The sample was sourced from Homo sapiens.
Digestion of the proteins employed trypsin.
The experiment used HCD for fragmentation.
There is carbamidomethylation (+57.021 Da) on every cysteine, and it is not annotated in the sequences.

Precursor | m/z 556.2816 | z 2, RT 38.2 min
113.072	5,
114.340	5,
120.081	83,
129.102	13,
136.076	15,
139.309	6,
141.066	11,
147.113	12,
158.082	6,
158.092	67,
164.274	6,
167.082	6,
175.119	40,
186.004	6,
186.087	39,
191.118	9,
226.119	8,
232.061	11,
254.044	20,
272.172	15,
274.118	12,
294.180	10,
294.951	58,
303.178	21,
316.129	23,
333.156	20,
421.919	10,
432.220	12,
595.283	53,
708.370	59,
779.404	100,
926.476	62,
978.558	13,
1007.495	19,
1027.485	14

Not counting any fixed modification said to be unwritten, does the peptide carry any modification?
None.

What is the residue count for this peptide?
A total of 9 residues.

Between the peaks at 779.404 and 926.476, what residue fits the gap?
The step is 147.072; phenylalanine (F) has residue mass 147.068 and matches it.

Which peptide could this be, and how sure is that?
NAFALYEQR (confidence 99%)

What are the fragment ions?
175.119 [y1 +R] | 303.178 [y2 +Q] | 432.220 [y3 +E] | 595.283 [y4 +Y] | 708.370 [y5 +L] | 779.404 [y6 +A] | 926.476 [y7 +F] | 186.087 [b2 +NA] | 333.156 [b3 +F] | 316.129 [b3-NH3] | 158.092 [a2] | 120.081 [imm(F)] | 136.076 [imm(Y)]